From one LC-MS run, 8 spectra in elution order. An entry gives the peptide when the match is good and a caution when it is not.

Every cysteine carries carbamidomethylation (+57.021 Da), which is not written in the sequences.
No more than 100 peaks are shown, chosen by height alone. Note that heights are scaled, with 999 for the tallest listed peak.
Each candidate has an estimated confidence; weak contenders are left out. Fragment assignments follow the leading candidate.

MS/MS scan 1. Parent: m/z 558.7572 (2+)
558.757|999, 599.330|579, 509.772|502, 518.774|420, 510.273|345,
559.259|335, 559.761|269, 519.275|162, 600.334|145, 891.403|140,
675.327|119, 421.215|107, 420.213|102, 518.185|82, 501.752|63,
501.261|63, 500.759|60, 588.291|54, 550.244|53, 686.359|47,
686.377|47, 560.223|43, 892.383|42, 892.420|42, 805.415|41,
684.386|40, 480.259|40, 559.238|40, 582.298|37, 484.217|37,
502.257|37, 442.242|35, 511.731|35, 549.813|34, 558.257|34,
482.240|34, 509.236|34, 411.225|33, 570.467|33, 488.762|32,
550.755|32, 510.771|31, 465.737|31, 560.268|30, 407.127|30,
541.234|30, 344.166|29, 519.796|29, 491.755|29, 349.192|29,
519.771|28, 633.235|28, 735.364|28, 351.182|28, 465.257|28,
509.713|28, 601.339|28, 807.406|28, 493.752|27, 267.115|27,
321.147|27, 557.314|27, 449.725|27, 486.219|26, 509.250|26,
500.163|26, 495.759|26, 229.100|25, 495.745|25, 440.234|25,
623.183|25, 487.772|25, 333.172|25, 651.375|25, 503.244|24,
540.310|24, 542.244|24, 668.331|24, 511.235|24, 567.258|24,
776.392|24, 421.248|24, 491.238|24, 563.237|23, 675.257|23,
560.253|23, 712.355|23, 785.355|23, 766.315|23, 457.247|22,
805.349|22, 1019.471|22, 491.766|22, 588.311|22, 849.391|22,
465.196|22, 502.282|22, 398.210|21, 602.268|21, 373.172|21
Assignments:
y4: 502.282
y5: 599.330
b3: 351.182
b4: 518.185
y5-NH3: 582.298
y7-H3PO4: 805.415
b3-H2O: 333.172
b4-H3PO4: 420.213
prec-H3PO4(2+): 509.772
prec-NH3(2+): 550.244
prec(2+): 558.757
prec-H3PO4(2+) iso1: 510.273
prec-H3PO4(2+) iso2: 510.771
prec(2+) iso1: 559.259
prec(2+) iso2: 559.761
prec(2+) iso3: 560.268
y5 iso1: 600.334
y5 iso2: 601.339
Top hit: GRHS(ph)PPMVR (confidence 95%)
Molecular formula: C43H74N17O14PS; Calculated monoisotopic mass: 1115.5059 Da; Error: -5.5 ppm; Cleavage: one end was not made by the enzyme; Order not fixed by the main ion series: G1-H3, P6-R9

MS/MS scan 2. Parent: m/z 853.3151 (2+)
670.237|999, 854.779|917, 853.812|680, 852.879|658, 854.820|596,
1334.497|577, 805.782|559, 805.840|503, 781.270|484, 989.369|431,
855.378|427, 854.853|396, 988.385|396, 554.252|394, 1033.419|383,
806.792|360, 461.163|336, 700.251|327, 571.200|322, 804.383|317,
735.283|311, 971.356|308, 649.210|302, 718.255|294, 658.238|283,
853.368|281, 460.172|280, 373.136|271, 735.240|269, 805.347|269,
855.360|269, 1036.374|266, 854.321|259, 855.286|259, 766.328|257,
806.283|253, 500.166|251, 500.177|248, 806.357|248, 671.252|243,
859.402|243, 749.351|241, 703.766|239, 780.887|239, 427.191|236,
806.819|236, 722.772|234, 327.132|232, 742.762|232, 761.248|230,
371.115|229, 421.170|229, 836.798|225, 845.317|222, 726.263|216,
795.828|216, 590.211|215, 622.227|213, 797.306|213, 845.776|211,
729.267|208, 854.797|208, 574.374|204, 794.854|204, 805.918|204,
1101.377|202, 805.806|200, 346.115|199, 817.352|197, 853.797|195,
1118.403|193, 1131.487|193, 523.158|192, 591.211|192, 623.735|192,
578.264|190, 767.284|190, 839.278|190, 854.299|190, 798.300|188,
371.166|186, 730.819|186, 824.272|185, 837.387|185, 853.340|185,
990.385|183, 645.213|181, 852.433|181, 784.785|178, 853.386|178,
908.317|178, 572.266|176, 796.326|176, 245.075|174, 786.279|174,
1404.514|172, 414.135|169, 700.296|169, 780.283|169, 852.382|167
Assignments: none made
Top hit: no peptide assigned

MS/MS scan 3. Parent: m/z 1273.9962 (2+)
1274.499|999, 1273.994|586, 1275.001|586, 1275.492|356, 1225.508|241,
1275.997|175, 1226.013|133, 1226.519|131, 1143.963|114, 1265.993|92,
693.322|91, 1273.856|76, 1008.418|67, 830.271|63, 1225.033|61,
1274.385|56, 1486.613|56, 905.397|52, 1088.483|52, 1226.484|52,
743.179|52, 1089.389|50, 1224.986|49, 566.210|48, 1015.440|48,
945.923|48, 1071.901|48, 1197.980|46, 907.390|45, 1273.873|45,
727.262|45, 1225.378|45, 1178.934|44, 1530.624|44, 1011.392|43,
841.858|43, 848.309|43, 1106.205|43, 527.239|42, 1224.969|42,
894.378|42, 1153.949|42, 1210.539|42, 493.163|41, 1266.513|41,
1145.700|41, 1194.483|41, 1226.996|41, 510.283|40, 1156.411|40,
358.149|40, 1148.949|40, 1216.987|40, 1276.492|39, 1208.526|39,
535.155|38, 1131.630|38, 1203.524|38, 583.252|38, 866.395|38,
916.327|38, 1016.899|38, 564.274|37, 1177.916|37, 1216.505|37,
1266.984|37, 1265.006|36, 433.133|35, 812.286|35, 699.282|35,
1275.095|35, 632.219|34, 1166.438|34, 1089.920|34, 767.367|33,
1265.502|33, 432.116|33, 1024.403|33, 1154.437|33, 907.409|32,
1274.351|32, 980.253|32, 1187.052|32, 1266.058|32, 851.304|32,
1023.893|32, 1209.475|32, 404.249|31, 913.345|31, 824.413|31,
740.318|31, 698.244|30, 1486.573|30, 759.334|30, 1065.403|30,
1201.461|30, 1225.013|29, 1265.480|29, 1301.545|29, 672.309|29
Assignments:
y4: 404.249
y5: 564.274
y6: 693.322
y8: 905.397
y13: 1486.613
y20(2+): 1143.963
b4: 535.155
b5: 632.219
y10-H2O: 1088.483
y15-H2O(2+): 841.858
b7-NH3: 830.271
b20-H2O(2+): 1156.411
prec-H3PO4(2+): 1225.013
prec-H2O(2+): 1265.006
prec(2+): 1273.994
prec-H2O(2+) iso1: 1265.502
prec(2+) iso1: 1274.499
prec(2+) iso2: 1275.001
prec(2+) iso3: 1275.492
Top hit: MECNPSQVN(deam)GS(ph)RNSPDECSVAK (confidence 30%); else MECNPSQVNGSRNS(ph)PDECSVAK via the M+1 peak (confidence 15%); else MECNPSQVNGS(ph)RN(deam)SPDECSVAK (confidence 10%); else MECNPSQ(deam)VNGS(ph)RNSPDECSVAK (confidence 5%)

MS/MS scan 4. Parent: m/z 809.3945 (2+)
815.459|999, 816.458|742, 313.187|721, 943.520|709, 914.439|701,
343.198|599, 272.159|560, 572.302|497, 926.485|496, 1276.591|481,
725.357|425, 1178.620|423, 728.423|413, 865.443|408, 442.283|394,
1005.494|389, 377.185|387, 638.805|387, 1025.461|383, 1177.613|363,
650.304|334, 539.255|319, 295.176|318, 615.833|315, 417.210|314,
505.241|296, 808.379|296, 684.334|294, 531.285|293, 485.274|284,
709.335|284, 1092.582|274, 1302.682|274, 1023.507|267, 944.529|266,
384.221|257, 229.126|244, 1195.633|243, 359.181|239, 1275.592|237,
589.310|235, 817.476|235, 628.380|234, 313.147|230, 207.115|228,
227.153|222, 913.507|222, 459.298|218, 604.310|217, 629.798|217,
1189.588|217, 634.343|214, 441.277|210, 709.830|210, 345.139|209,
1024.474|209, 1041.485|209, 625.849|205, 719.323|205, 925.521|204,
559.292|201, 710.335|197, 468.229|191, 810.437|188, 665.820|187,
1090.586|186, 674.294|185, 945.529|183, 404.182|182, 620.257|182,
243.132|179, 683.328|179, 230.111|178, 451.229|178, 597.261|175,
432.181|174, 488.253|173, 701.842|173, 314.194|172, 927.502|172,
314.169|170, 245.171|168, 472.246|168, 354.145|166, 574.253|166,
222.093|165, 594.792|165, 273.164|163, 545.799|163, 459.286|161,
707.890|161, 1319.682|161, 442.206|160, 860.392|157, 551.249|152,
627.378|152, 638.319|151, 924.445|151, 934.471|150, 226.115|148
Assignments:
y4: 539.255
y5: 638.319
y6: 725.357
y9: 1041.485
y10(2+): 594.792
y11: 1275.592
y13(2+): 709.335
b3: 272.159
b4: 343.198
b12(2+): 604.310
y3-H3PO4: 313.187
y4-H3PO4: 441.277
y6-H3PO4: 627.378
y7-H3PO4: 728.423
y8-H3PO4: 815.459
y9-H3PO4: 943.520
y9-H2O: 1023.507
y9-NH3: 1024.474
y10-H3PO4: 1090.586
y10-H3PO4(2+): 545.799
y11-H3PO4: 1177.613
y11-H3PO4(2+): 589.310
y11-NH3(2+): 629.798
y13-H3PO4: 1319.682
b6-H2O: 559.292
AAS internal: 230.111
b3 iso1: 273.164
y3-H3PO4 iso1: 314.194
y13(2+) iso1: 709.830
y13(2+) iso2: 710.335
y8-H3PO4 iso1: 816.458
y9-H3PO4 iso1: 944.529
y9-H3PO4 iso2: 945.529
y11-H3PO4 iso1: 1178.620
Top hit: TVAASFQSTSVKS(ph)PK (confidence 98%)
Molecular formula: C67H113N18O26P; Calculated monoisotopic mass: 1616.7811 Da; Error: -4.1 ppm; Cleavage: one end was not made by the enzyme; Order not fixed by the main ion series: T1-V2, Q7-T9, S13-K15

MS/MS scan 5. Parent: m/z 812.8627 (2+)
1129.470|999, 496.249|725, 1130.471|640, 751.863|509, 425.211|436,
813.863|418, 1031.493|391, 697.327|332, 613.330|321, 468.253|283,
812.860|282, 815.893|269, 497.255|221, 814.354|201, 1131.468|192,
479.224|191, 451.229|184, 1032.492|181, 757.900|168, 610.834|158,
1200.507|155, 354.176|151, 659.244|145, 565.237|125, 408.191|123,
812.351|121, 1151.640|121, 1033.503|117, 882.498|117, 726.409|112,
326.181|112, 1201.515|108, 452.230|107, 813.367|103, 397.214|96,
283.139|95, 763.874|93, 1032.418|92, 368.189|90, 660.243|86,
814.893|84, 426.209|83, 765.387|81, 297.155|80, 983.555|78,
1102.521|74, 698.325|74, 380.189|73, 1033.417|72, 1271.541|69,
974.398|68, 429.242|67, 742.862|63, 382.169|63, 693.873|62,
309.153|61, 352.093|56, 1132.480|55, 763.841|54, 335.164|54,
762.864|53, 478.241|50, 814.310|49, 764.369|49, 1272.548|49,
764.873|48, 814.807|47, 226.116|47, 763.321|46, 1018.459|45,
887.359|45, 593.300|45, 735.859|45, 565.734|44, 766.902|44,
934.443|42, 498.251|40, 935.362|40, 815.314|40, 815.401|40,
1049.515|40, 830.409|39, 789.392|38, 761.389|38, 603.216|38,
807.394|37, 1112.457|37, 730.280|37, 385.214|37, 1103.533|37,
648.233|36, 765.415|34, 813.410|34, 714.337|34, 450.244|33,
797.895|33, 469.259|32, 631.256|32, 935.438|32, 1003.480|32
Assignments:
y6: 697.327
y8: 935.362
y9: 1032.418
y10: 1129.470
y10(2+): 565.237
y11: 1200.507
y12: 1271.541
b3: 283.139
b4: 354.176
b5: 425.211
b6: 496.249
b7: 593.300
b9: 761.389
y9-H3PO4: 934.443
y10-H3PO4: 1031.493
y11-H3PO4: 1102.521
b5-NH3: 408.191
b6-H2O: 478.241
b6-NH3: 479.224
b10-H3PO4: 830.409
a4: 326.181
a6: 468.253
prec-H3PO4(2+): 763.874
prec(2+): 812.860
PQ internal: 226.116
PQA internal: 297.155
PQAA internal: 368.189
PPAS(ph)PE internal: 659.244
a6 iso1: 469.259
b6 iso1: 497.255
y10(2+) iso1: 565.734
PPAS(ph)PE internal iso1: 660.243
y6 iso1: 698.325
prec-H3PO4(2+) iso1: 764.369
prec-H3PO4(2+) iso2: 764.873
prec(2+) iso1: 813.367
y10-H3PO4 iso1: 1032.492
y9 iso1: 1033.417
y10-H3PO4 iso2: 1033.503
y11-H3PO4 iso1: 1103.533
y10 iso1: 1130.471
y10 iso2: 1131.468
y10 iso3: 1132.480
y11 iso1: 1201.515
y12 iso1: 1272.548
Top hit: GPQAAAPPAS(ph)PEPFAH (confidence 99%)
Molecular formula: C70H102N19O24P; Calculated monoisotopic mass: 1623.7083 Da; Error: +1.6 ppm; Cleavage: one end was not made by the enzyme; Order not fixed by the main ion series: G1-Q3, P11-H16

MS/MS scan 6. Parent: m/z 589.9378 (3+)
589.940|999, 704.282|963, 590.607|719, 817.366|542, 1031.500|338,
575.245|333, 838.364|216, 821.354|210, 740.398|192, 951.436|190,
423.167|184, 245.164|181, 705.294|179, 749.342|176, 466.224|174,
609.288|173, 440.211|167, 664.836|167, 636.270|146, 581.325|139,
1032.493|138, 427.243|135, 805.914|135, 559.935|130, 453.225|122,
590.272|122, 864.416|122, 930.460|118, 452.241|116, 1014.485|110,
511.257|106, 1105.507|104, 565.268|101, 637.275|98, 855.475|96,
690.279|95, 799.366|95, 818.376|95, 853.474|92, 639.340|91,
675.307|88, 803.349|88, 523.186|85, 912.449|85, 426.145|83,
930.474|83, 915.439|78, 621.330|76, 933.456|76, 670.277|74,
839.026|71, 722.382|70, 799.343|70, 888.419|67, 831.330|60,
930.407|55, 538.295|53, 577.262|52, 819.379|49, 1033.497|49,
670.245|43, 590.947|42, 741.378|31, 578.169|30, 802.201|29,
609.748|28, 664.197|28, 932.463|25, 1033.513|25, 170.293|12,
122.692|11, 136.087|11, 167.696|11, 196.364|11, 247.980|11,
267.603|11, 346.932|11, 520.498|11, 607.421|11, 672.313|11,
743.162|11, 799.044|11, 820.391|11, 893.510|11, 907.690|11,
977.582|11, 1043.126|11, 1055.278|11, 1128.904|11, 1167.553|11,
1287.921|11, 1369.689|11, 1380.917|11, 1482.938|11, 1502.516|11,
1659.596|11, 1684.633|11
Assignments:
y4: 575.245
y5: 704.282
y6: 817.366
y7: 930.460
y8: 1031.500
y11(2+): 664.836
b6: 636.270
b8: 838.364
b9: 951.436
y6-H2O: 799.366
y7-H2O: 912.449
y8-NH3: 1014.485
b6-H3PO4: 538.295
b7-H3PO4: 639.340
b8-H3PO4: 740.398
b8-NH3: 821.354
b9-H3PO4: 853.474
b9-H2O: 933.456
b9-H3PO4(2+): 427.243
a3: 245.164
prec(3+): 589.940
prec(3+) iso1: 590.272
b6 iso1: 637.275
y6 iso1: 818.376
y6 iso2: 819.379
Top hit: SGKS(ph)PVTTLLECMHK (confidence 60%); else S(ph)GKSPVTTLLECMHK (confidence 40%)

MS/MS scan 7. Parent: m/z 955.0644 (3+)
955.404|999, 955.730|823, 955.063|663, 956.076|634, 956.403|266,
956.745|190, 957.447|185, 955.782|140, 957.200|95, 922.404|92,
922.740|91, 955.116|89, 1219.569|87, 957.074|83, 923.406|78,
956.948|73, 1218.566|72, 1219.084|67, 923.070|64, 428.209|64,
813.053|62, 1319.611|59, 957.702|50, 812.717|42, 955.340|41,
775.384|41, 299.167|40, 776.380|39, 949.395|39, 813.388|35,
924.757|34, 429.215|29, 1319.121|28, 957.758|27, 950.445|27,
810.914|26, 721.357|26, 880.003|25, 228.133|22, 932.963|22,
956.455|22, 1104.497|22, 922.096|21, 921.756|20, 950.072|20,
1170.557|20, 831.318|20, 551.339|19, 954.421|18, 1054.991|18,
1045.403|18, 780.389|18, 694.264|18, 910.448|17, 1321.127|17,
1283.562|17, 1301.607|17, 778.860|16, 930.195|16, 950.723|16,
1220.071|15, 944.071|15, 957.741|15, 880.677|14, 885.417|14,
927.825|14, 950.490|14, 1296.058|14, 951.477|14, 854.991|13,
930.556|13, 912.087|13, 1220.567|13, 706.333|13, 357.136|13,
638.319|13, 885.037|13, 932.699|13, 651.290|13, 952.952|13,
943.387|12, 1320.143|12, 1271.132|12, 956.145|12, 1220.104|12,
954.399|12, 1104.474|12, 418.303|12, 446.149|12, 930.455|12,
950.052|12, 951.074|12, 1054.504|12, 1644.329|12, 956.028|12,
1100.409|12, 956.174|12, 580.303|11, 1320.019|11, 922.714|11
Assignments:
y7: 775.384
y8-H2O: 885.417
prec-H3PO4(3+): 922.404
prec-NH3(3+): 949.395
prec(3+): 955.063
y7 iso1: 776.380
prec-H3PO4(3+) iso1: 922.740
prec-H3PO4(3+) iso2: 923.070
prec-H3PO4(3+) iso3: 923.406
prec(3+) iso1: 955.404
prec(3+) iso2: 955.730
Top hit: LLSVHDFDFEGDSDDS(ph)TQPQGHSLH (confidence 20%); else LLSVHDFDFEGDS(ph)DDSTQPQGHSLH (confidence 15%); else LLSVHDFDFEGDSDDST(ph)QPQGHSLH (confidence 10%); else LLS(ph)VHDFDFEGDSDDSTQPQGHSLH (confidence 5%)

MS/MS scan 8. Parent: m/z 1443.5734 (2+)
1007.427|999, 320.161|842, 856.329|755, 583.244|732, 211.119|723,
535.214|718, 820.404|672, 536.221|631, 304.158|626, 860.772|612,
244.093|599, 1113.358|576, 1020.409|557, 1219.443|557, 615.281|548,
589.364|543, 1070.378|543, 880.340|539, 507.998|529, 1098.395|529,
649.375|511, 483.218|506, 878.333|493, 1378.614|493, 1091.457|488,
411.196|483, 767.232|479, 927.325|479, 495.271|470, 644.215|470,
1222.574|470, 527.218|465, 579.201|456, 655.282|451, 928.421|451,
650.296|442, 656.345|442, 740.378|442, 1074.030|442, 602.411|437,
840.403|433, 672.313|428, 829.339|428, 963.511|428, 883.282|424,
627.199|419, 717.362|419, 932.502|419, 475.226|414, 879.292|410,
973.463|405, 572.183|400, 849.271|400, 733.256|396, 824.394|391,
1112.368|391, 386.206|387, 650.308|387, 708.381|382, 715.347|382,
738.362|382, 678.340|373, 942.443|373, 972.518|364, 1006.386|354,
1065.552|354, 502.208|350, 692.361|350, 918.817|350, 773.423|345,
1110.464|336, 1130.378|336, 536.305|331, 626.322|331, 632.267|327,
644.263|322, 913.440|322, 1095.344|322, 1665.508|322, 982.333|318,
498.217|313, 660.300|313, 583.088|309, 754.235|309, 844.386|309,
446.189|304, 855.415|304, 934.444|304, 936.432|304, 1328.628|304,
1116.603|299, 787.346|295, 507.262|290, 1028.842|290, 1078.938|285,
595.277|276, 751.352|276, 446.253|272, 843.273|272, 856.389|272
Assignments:
y3: 320.161
y6: 650.296
y8: 820.404
y9: 934.444
b6: 754.235
b7: 883.282
b9: 1112.368
b16(2+): 927.325
b2-NH3: 211.119
b5-H3PO4: 527.218
b14-H2O: 1665.508
b16-H3PO4(2+): 878.333
b16-NH3(2+): 918.817
b19-H3PO4(2+): 1020.409
Top hit: ARDS(ph)DEENDPDDEDAVVNAVGCLGPF (confidence 90%)
Molecular formula: C114H173N32O52PS; Calculated monoisotopic mass: 2885.1335 Da; Error: -0.4 ppm; Cleavage: one end was not made by the enzyme; Order not fixed by the main ion series: A1-E6, N8-D9, P10-V16, A19-V20, G21-L23, G24-F26

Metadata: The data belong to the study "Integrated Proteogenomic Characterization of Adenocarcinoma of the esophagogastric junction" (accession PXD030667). Source organism: Homo sapiens. The digesting enzyme was trypsin. Spectrometer: autoflex.